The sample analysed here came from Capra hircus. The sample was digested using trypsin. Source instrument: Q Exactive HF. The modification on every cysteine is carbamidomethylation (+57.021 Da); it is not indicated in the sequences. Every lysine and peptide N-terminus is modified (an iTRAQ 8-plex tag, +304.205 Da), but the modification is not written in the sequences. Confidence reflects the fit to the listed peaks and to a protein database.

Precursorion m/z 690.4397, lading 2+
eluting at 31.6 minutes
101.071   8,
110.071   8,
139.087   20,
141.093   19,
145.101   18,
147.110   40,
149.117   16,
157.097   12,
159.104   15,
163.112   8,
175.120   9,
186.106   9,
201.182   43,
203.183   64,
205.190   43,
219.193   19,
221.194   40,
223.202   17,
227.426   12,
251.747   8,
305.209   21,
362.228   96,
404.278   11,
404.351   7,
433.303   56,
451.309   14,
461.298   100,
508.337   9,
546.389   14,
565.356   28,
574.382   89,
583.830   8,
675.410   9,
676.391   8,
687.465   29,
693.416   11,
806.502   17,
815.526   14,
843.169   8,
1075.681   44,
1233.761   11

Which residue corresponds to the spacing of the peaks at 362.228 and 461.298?
The gap is 99.070, which matches valine (V), residue mass 99.068.

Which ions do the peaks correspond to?
b2	461.30
b1	362.23
b3	574.38
a2	433.30
b4	687.47
y3	565.36
tag ion	305.21
y5	806.50
a3	546.39
y1	451.31
b5	815.53
y4	693.42
y2	508.34
y4-NH3	676.39
immonium Q	101.07

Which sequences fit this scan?
GVIIQGGK, 99%

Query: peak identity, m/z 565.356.
m/z 565.356 is labelled y3, which refers to the last 3 residues (GGK), charge 1+.

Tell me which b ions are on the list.
b1, b2, b3, b4 and b5.

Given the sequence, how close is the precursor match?
Calculated m/z 690.4452 implies an error of -7.9 ppm.